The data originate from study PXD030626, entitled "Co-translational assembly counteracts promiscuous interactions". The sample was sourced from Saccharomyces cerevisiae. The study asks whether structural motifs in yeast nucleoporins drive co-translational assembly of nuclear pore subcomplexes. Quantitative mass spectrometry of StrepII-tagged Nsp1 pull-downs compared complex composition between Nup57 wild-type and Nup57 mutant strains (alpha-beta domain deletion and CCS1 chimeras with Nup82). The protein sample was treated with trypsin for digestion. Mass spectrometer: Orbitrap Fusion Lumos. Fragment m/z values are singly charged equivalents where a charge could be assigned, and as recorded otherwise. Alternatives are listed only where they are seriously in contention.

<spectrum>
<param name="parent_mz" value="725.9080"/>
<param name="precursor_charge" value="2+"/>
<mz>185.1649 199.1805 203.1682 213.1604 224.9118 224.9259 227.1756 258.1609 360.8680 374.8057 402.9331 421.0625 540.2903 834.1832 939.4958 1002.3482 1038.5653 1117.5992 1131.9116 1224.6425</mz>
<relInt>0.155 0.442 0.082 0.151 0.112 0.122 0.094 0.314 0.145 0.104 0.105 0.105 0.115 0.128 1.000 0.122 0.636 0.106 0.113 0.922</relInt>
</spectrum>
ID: LIWVFQQLFEK
Chance of being right: 0.90
Other contenders: nothing close
Modified residues: none
Calculated mass: 1449.8020 Da
Mass error: -0.4 ppm
Bonds covered: 3 of 10
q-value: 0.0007
Species: Saccharomyces cerevisiae
Precursor neutral mass: 1449.801 Da
Residues whose order the peaks leave open: F5-K11
Ions assigned: 199.1805 = a2; 227.1756 = b2; 939.4958 = y7; 1038.5653 = y8; 1224.6425 = y9